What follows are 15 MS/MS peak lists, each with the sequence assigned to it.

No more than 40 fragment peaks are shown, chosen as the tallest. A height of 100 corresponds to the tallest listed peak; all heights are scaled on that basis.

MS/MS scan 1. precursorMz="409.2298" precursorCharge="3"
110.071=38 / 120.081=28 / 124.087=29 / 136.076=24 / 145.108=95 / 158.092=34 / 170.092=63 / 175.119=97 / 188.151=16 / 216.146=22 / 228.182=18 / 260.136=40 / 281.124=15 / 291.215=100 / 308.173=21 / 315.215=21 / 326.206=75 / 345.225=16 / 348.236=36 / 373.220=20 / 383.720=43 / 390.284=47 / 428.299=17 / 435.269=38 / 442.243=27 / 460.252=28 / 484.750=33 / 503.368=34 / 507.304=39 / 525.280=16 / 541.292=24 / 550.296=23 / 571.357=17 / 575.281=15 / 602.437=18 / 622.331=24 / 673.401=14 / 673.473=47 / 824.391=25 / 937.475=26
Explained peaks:
| m/z | ion |
|---|---|
| 175.12 | y1 +R |
| 326.21 | y4++ +K(itraq4)FG |
| 383.72 | y5++ +D |
| 484.75 | y7++ +SD |
| 345.23 | b2 +(itraq4)-IS |
| 460.25 | b3 +D |
| 575.28 | b4 +D |
| 158.09 | y1-NH3 |
| 442.24 | b3-H2O |
| 120.08 | imm F |
| 145.11 | intact tag |
Leading candidate: (itraq4)-ISDDK(itraq4)FGR (firm, 99%)
Chemical formula: C48[13C]6H88N14[15N]2O16
Bond coverage: 5 of 7
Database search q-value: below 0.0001
Protein: Coatomer subunit delta (Arcn1, Q5XJY5)
Taxon: Mus musculus

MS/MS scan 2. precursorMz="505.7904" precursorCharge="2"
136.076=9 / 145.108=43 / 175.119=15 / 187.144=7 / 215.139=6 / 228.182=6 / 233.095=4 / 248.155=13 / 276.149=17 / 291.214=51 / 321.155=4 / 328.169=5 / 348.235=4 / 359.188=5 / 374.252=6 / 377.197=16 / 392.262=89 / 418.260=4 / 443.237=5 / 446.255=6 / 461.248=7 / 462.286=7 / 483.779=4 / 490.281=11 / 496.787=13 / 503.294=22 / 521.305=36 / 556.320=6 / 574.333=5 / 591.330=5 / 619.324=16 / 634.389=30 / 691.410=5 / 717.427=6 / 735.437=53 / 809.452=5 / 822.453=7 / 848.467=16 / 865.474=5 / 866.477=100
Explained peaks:
| m/z | ion |
|---|---|
| 175.12 | y1 +R |
| 809.45 | y7 |
| 461.25 | b4 |
| 574.33 | b5 +I |
| 321.16 | y2-NH3 |
| 443.24 | b4-H2O |
| 556.32 | b5-H2O |
| 496.79 | p-H2O++ |
| 136.08 | imm Y |
| 145.11 | intact tag |
Leading candidate: (itraq4)-GATSIVYR (good, 90%)
Chemical formula: C42[13C]3H75N12[15N]O13
Bond coverage: 4 of 7
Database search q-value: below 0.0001
Protein: Calcium/calmodulin-dependent protein kinase type IV (Camk4, P08414)
Taxon: Mus musculus

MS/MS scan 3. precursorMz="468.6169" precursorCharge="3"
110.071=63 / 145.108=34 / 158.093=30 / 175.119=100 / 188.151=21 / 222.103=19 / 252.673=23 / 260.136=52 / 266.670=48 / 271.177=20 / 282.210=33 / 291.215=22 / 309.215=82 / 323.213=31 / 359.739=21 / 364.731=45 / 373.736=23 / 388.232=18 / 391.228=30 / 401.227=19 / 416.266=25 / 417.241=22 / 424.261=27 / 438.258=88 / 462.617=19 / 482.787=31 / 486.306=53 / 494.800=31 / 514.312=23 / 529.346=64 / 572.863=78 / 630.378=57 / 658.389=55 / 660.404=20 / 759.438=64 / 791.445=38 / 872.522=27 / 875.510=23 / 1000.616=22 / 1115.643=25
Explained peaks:
| m/z | ion |
|---|---|
| 175.12 | y1 +R |
| 416.27 | y3 +QL |
| 529.35 | y4 +L |
| 658.39 | y5 +E |
| 759.44 | y6 +T |
| 872.52 | y7 +L |
| 572.86 | y8++ +K(itraq4) |
| 260.14 | b1 +(itraq4)-D |
| 266.67 | b2++ +K(itraq4) |
| 323.21 | b3++ +L |
| 373.74 | b4++ +T |
| 875.51 | b5 +E |
| 438.26 | b5++ |
| 494.80 | b6++ +L |
| 158.09 | y1-NH3 |
| 271.18 | y2-NH3 |
| 364.73 | b4-H2O++ |
| 462.62 | p-H2O+++ |
| 145.11 | intact tag |
Leading candidate: (itraq4)-DK(itraq4)LTELQLR (good, 90%)
Chemical formula: C56[13C]6H110N16[15N]2O18
Bond coverage: 7 of 8
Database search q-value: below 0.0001
Protein: Transmembrane emp24 domain-containing protein 4 (Tmed4, Q8R1V4)
Taxon: Mus musculus

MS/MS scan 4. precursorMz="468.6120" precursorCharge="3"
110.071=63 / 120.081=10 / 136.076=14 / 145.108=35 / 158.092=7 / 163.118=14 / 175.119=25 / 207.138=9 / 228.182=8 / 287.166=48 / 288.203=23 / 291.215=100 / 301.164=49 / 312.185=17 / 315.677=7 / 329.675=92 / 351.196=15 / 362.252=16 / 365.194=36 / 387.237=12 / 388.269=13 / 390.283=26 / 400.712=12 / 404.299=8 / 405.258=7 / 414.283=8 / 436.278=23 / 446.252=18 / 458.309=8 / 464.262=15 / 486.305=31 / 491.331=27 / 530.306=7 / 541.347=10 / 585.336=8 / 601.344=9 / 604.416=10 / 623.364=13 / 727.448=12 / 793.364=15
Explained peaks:
| m/z | ion |
|---|---|
| 291.22 | y1 +K(itraq4) |
| 390.28 | y2 +V |
| 491.33 | y3 +T |
| 604.42 | y4 +L |
| 464.26 | b3 +(itraq4)-FAT |
| 301.16 | b4++ +H |
| 329.68 | b5++ +G |
| 365.19 | b6++ +A |
| 400.71 | b7++ +A |
| 446.25 | b3-H2O |
| 110.07 | imm H |
| 120.08 | imm F |
| 145.11 | intact tag |
Leading candidate: (itraq4)-FATHGAALTVK(itraq4) (firm, 99%)
Chemical formula: C59[13C]6H106N16[15N]2O16
Bond coverage: 8 of 10
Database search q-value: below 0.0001
Protein: Paraspeckle component 1 (Pspc1, Q8R326)
Taxon: Mus musculus

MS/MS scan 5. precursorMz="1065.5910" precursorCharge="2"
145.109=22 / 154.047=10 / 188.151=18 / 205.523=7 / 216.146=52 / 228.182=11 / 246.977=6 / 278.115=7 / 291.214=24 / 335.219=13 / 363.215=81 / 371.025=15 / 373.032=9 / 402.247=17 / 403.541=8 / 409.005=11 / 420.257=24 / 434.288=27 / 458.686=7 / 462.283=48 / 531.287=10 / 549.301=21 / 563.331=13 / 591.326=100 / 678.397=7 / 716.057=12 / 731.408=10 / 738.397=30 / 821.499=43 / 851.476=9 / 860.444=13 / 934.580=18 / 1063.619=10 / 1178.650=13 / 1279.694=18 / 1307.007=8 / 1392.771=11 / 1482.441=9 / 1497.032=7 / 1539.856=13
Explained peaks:
| m/z | ion |
|---|---|
| 291.21 | y1 +K(itraq4) |
| 420.26 | y2 +E |
| 549.30 | y3 +E |
| 821.50 | y4 +K(itraq4) |
| 934.58 | y5 +I |
| 1063.62 | y6 +E |
| 1178.65 | y7 +D |
| 1279.69 | y8 +T |
| 1392.77 | y9 +L |
| 1539.86 | y10 +F |
| 216.15 | b1 +(itraq4)-A |
| 363.22 | b2 +F |
| 462.28 | b3 +V |
| 591.33 | b4 +E |
| 738.40 | b5 +F |
| 851.48 | b6 +L |
| 402.25 | y2-H2O |
| 531.29 | y3-H2O |
| 188.15 | a1 |
| 335.22 | a2 |
| 434.29 | a3 |
| 563.33 | a4 |
| 145.11 | intact tag |
Leading candidate: (itraq4)-AFVEFLTDEIK(itraq4)EEK(itraq4) (firm, 99%)
Chemical formula: C90[13C]9H156N19[15N]3O29
Bond coverage: 13 of 13
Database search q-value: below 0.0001
Protein: Complement component 1 Q subcomponent-binding protein, mitochondrial (C1qbp, O35658)
Taxon: Mus musculus

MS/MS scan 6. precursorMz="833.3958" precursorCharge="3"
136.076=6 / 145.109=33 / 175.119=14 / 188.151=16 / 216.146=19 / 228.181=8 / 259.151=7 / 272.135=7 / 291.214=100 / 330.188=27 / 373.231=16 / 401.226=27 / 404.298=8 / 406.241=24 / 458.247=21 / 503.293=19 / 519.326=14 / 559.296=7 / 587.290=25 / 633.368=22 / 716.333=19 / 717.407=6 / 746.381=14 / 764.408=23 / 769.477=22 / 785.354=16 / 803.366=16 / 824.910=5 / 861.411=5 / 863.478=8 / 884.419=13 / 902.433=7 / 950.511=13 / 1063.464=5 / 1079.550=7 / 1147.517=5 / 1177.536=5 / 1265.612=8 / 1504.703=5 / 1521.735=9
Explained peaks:
| m/z | ion |
|---|---|
| 175.12 | y1 +R |
| 503.29 | y4 +TIN |
| 746.38 | y6 +QD |
| 861.41 | y7 +D |
| 259.15 | b1 +(itraq4)-N |
| 272.14 | y2-NH3 |
| 136.08 | imm Y |
| 145.11 | intact tag |
Leading candidate: (itraq4)-NNYATMRPDSTEIDQDTINR (good, 90%)
Chemical formula: C99[13C]3H164N31[15N]O39S
Bond coverage: 5 of 19
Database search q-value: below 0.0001
Protein: Collagen alpha-2(VI) chain (Col6a2, Q02788)
Taxon: Mus musculus

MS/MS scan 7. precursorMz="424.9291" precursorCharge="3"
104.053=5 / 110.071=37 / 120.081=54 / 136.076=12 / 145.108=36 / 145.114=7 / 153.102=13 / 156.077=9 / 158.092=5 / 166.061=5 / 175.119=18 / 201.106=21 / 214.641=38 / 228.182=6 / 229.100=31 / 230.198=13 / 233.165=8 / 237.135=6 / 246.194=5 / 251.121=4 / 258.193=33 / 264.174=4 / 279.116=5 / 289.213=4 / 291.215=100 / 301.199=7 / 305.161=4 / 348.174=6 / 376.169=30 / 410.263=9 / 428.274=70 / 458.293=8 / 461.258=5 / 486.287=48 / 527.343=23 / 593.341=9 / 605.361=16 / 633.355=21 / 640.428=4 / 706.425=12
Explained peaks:
| m/z | ion |
|---|---|
| 291.22 | y1 +K(itraq4) |
| 428.27 | y2 +H |
| 214.64 | y2++ |
| 527.34 | y3 +V |
| 264.17 | y3++ |
| 640.43 | y4 +I |
| 258.19 | b1 +(itraq4)-I |
| 486.29 | b3 +PM |
| 633.36 | b4 +F |
| 410.26 | y2-H2O |
| 230.20 | a1 |
| 458.29 | a3 |
| 605.36 | a4 |
| 201.11 | PM-CO internal |
| 229.10 | PM internal |
| 237.14 | VH internal |
| 251.12 | MF-CO internal |
| 279.12 | MF internal |
| 376.17 | PMF internal |
| 104.05 | imm M |
| 110.07 | imm H |
| 120.08 | imm F |
| 145.11 | intact tag |
Leading candidate: (itraq4)-IPMFIVHK(itraq4) (firm, 99%)
Chemical formula: C56[13C]6H101N13[15N]2O11S
Bond coverage: 6 of 7
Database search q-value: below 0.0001
Protein: Prolyl endopeptidase (Prep, Q9QUR6)
Taxon: Mus musculus

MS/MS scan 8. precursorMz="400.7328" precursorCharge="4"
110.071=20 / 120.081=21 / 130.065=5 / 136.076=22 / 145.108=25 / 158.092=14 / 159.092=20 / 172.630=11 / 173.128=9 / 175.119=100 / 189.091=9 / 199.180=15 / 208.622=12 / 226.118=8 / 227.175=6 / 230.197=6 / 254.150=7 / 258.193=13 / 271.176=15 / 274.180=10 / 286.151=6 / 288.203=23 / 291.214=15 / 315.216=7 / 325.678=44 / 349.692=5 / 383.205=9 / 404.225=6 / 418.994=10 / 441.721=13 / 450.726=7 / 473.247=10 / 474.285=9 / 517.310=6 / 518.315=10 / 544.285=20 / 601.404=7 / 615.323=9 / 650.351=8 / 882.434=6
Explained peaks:
| m/z | ion |
|---|---|
| 175.12 | y1 +R |
| 288.20 | y2 +L |
| 601.40 | y5 +SLL |
| 650.35 | b4 |
| 325.68 | b4++ |
| 450.73 | b6++ +YS |
| 158.09 | y1-NH3 |
| 271.18 | y2-NH3 |
| 517.31 | b3-H2O |
| 882.43 | b6-H2O |
| 441.72 | b6-H2O++ |
| 199.18 | LL-CO internal |
| 227.18 | LL internal |
| 110.07 | imm H |
| 136.08 | imm Y |
| 145.11 | intact tag |
Leading candidate: (itraq4)-RHPDYSVSLLLR (good, 90%)
Chemical formula: C69[13C]3H118N21[15N]O19
Bond coverage: 5 of 11
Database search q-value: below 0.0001
Protein: Albumin (Alb, P07724)
Taxon: Mus musculus

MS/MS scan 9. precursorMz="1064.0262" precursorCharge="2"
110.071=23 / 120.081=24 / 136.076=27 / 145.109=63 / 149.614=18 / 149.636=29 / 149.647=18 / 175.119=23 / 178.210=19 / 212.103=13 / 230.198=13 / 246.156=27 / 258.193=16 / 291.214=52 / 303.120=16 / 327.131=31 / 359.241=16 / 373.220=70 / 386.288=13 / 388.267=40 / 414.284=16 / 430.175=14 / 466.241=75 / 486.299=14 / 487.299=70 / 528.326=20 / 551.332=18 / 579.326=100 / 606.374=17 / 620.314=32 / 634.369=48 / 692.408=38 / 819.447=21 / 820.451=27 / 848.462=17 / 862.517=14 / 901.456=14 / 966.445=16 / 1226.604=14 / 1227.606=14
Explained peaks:
| m/z | ion |
|---|---|
| 175.12 | y1 +R |
| 466.24 | y4 +YAG |
| 620.31 | y6 +PG |
| 966.45 | y9 +TMN |
| 1226.60 | y11 +FI |
| 258.19 | b1 +(itraq4)-L |
| 373.22 | b2 +D |
| 901.46 | b7 |
| 230.20 | a1 |
| 430.18 | PTC(cam)A internal |
| 120.08 | imm F |
| 136.08 | imm Y |
| 145.11 | intact tag |
| 1227.61 | y11 13C |
Leading candidate: (itraq4)-LDPTC(cam)AVFITMNPGYAGR (good, 90%)
Chemical formula: C91[13C]3H147N24[15N]O27S2
Bond coverage: 7 of 17
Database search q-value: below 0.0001

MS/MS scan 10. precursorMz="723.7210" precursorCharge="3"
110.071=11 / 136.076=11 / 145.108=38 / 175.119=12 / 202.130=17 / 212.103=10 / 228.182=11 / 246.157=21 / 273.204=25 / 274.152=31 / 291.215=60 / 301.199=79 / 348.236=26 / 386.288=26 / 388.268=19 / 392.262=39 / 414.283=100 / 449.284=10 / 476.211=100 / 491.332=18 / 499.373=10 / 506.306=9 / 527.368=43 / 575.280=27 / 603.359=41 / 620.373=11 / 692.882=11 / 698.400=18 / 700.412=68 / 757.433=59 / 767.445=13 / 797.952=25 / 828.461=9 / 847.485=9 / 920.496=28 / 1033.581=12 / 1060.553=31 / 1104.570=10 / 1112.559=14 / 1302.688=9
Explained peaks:
| m/z | ion |
|---|---|
| 291.22 | y1 +K(itraq4) |
| 392.26 | y2 +T |
| 491.33 | y3 +V |
| 620.37 | y4 +E |
| 767.45 | y5 +F |
| 1112.56 | y8 +SEE |
| 692.88 | y9++ +K(itraq4) |
| 797.95 | y11++ +PL |
| 847.49 | y12++ +V |
| 274.15 | b1 +(itraq4)-E |
| 476.21 | b3 +SD |
| 575.28 | b4 +V |
| 273.20 | y1-H2O |
| 246.16 | a1 |
| 828.46 | PLK(itraq4)SEE internal |
| 145.11 | intact tag |
Leading candidate: (itraq4)-ESDVPLK(itraq4)SEEFEVTK(itraq4) (good, 90%)
Chemical formula: C88[13C]9H157N20[15N]3O32
Bond coverage: 10 of 14
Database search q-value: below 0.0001
Protein: Myeloid-derived growth factor (Mydgf, Q9CPT4)
Taxon: Mus musculus

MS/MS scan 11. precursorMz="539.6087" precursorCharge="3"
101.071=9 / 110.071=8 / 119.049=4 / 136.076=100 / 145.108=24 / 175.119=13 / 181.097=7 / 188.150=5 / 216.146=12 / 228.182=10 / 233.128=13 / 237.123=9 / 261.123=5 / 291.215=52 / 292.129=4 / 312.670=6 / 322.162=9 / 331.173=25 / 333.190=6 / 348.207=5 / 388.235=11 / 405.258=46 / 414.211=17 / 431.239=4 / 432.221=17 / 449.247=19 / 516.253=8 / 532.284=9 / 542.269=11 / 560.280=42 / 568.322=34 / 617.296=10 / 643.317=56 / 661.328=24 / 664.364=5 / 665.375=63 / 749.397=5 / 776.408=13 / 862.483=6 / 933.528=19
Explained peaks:
| m/z | ion |
|---|---|
| 291.22 | y1 +K(itraq4) |
| 405.26 | y2 +N |
| 568.32 | y3 +Y |
| 665.38 | y4 +P |
| 333.19 | y4++ |
| 216.15 | b1 +(itraq4)-A |
| 331.17 | b2 +D |
| 432.22 | b3 +T |
| 560.28 | b4 +Q |
| 661.33 | b5 +T |
| 388.24 | y2-NH3 |
| 776.41 | y5-NH3 |
| 414.21 | b3-H2O |
| 542.27 | b4-H2O |
| 643.32 | b5-H2O |
| 188.15 | a1 |
| 532.28 | a4 |
| 233.13 | PY-CO internal |
| 261.12 | PY internal |
| 292.13 | YQ internal |
| 101.07 | imm Q |
| 136.08 | imm Y |
| 145.11 | intact tag |
Leading candidate: (itraq4)-ADTQTYQPYNK(itraq4) (firm, 99%)
Chemical formula: C66[13C]6H109N17[15N]2O23
Bond coverage: 9 of 10
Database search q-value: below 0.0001
Protein: Enhancer of rudimentary homolog (Erh, P84089)
Taxon: Mus musculus

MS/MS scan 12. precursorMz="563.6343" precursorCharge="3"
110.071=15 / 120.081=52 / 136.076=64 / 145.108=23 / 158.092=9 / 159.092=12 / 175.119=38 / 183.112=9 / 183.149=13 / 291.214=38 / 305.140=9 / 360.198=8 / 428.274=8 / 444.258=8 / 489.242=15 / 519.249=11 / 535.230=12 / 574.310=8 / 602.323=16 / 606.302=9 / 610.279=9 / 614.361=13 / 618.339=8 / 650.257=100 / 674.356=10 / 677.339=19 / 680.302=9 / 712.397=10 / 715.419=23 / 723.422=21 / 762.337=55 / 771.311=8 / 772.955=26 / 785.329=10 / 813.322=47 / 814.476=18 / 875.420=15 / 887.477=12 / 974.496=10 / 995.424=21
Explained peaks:
| m/z | ion |
|---|---|
| 175.12 | y1 +R |
| 360.20 | y3 +QG |
| 489.24 | y4 +E |
| 602.32 | y5 +L |
| 715.42 | y6 +L |
| 814.48 | y7 +V |
| 519.25 | b3 +(itraq4)-MGW |
| 762.34 | b5 +QD |
| 875.42 | b6 +I |
| 974.50 | b7 +V |
| 158.09 | y1-NH3 |
| 159.09 | imm W |
| 145.11 | intact tag |
Leading candidate: (itraq4)-MGWQDIVLLEQGR (firm, 99%)
Chemical formula: C72[13C]3H121N20[15N]O21S
Bond coverage: 8 of 12
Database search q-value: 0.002
Protein: Pyruvate dehydrogenase phosphatase regulatory subunit, mitochondrial (Pdpr, Q7TSQ8)
Taxon: Mus musculus

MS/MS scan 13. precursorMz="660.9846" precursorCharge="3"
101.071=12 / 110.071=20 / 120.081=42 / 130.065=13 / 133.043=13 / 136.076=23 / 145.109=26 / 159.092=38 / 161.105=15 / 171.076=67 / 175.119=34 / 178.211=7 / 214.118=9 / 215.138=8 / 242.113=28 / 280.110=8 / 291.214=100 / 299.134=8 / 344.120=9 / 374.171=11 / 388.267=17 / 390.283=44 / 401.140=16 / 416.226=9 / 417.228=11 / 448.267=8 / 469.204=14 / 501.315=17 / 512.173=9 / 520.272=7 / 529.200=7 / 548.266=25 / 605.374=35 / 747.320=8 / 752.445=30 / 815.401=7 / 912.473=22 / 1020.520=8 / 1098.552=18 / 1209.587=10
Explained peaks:
| m/z | ion |
|---|---|
| 291.21 | y1 +K(itraq4) |
| 390.28 | y2 +V |
| 605.37 | y4 +SQ |
| 752.45 | y5 +F |
| 912.47 | y6 +C(cam) |
| 1098.55 | y7 +W |
| 171.08 | b2 +(ac)-AG |
| 242.11 | b3 +A |
| 299.13 | b4 +G |
| 501.32 | y3-NH3 |
| 1209.59 | y8-NH3 |
| 214.12 | a3 |
| 344.12 | GGND internal |
| 101.07 | imm Q |
| 120.08 | imm F |
| 133.04 | imm C(cam) |
| 159.09 | imm W |
| 145.11 | intact tag |
Leading candidate: (ac)-AGAGGGNDIQWC(cam)FSQVK(itraq4) (firm, 99%)
Chemical formula: C83[13C]3H129N24[15N]O27S
Bond coverage: 9 of 16
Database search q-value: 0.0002
Protein: Serine/threonine-protein phosphatase 2A 55 kDa regulatory subunit B alpha isoform (Ppp2r2a, Q6P1F6)
Taxon: Mus musculus

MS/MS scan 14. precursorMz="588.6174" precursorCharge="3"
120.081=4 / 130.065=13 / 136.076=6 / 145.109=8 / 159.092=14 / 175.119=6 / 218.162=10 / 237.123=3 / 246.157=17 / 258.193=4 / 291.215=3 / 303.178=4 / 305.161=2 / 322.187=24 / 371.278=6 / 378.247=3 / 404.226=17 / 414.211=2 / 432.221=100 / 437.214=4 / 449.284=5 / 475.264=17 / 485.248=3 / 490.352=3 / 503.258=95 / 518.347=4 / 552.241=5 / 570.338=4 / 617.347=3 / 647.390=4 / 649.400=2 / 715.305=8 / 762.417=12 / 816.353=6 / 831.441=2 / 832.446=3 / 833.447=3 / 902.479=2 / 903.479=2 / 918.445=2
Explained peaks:
| m/z | ion |
|---|---|
| 175.12 | y1 +R |
| 322.19 | y2 +F |
| 437.21 | y3 +D |
| 552.24 | y4 +D |
| 715.31 | y5 +Y |
| 816.35 | y6 +T |
| 258.19 | b1 +(itraq4)-L |
| 371.28 | b2 +L |
| 518.35 | b3 +F |
| 647.39 | b4 +E |
| 762.42 | b5 +D |
| 305.16 | y2-NH3 |
| 490.35 | a3 |
| 120.08 | imm F |
| 136.08 | imm Y |
| 159.09 | imm W |
| 145.11 | intact tag |
Leading candidate: (itraq4)-LLFEDWTYDDFR (firm, 99%)
Chemical formula: C81[13C]3H114N17[15N]O24
Bond coverage: 11 of 11
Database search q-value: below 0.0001
Protein: Chitinase domain-containing protein 1 (Chid1, Q922Q9)
Taxon: Mus musculus

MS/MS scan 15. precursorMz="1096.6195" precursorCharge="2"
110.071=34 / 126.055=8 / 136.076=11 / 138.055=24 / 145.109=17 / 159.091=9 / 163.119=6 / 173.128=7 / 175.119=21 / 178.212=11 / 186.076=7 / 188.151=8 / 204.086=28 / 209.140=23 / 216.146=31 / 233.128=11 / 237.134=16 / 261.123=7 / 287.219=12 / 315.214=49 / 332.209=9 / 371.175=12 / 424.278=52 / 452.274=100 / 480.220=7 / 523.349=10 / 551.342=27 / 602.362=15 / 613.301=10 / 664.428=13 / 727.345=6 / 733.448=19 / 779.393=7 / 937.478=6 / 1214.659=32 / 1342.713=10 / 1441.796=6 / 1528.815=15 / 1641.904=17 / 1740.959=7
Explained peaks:
| m/z | ion |
|---|---|
| 175.12 | y1 +R |
| 602.36 | y5 |
| 1214.66 | y10 |
| 1342.71 | y11 +Q |
| 1441.80 | y12 +V |
| 1528.82 | y13 +S |
| 1641.90 | y14 +L |
| 1740.96 | y15 +V |
| 216.15 | b1 +(itraq4)-A |
| 315.21 | b2 +V |
| 452.27 | b3 +H |
| 551.34 | b4 +V |
| 664.43 | b5 +L |
| 733.45 | b6-H2O |
| 188.15 | a1 |
| 287.22 | a2 |
| 424.28 | a3 |
| 523.35 | a4 |
| 209.14 | VH-CO internal |
| 237.13 | VH internal |
| 371.18 | PLC(cam) internal |
| 613.30 | PLC(cam)LE internal |
| 727.35 | PLC(cam)LEN internal |
| 110.07 | imm H |
| 145.11 | intact tag |
Leading candidate: (itraq4)-AVHVLSVQPLC(cam)LENLSLR (firm, 99%)
Chemical formula: C94[13C]3H166N27[15N]O27S
Bond coverage: 10 of 17
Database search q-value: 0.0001
Protein: Ran guanine nucleotide release factor (Rangrf, Q9JIB0)
Taxon: Mus musculus

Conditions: Source organism: Mus musculus. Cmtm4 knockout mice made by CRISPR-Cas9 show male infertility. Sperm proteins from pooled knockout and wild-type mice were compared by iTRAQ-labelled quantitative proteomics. The sample: material: sperm; itraq mix: Cmtm4 knockout and wild type. The proteins were cleaved with trypsin. The instrument used was Q Exactive.